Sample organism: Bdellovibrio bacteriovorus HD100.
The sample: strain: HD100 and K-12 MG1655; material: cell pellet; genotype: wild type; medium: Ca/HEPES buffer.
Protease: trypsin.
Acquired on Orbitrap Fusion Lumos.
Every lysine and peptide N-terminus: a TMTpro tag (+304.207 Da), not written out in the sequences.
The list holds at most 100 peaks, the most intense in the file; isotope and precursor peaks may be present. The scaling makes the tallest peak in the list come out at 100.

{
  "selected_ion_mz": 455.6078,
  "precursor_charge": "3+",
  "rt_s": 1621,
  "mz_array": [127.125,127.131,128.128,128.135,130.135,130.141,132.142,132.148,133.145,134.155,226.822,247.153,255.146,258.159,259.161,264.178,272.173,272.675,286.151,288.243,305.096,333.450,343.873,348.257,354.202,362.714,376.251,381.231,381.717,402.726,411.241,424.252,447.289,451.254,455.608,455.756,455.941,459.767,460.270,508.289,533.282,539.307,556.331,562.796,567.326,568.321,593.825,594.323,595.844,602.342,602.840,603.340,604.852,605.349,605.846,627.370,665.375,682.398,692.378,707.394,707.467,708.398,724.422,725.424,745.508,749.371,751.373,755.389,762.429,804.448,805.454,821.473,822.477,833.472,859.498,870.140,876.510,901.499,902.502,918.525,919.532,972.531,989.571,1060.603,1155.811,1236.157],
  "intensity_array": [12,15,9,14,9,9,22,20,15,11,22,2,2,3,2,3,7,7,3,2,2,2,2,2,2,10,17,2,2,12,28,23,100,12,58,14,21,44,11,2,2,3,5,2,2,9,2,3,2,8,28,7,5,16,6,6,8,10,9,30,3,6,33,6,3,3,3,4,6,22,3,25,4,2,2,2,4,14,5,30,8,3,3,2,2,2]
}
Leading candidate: AAPPPAQRPR
How sure: 99%
Calculated monoisotopic mass: 1363.8009 Da | Intensity explained: 73% | Protein: Putative flp pilus assembly protein CpaB (CpaB, Q6MRH1) | Location: 285-294 | Species: Bdellovibrio bacteriovorus | Observed mass: 1363.802 Da
Fragment matches: 127.125 reporter ion | 127.131 reporter ion | 128.128 reporter ion | 128.135 reporter ion | 130.135 reporter ion | 130.141 reporter ion | 132.142 reporter ion | 132.148 reporter ion | 133.145 reporter ion | 134.155 reporter ion | 255.146 y2-NH3 | 272.173 y2 | 348.257 a1 | 354.202 y6-NH3 2+ | 362.714 y6 2+ | 376.251 b1 | 402.726 y7-NH3 2+ | 411.241 y7 2+ | 447.289 b2 | 451.254 y8-NH3 2+ | 455.608 p 3+ | 455.941 p 3+ isotope | 459.767 y8 2+ | 460.270 y8 2+ isotope | 539.307 y4-NH3 | 556.331 y4 | 627.370 y5 | 707.394 y6-NH3 | 708.398 y6-NH3 isotope | 724.422 y6 | 725.424 y6 isotope | 804.448 y7-NH3 | 805.454 y7-NH3 isotope | 821.473 y7 | 822.477 y7 isotope | 901.499 y8-NH3 | 902.502 y8-NH3 isotope | 918.525 y8 | 919.532 y8 isotope | 972.531 y9-NH3 | 989.571 y9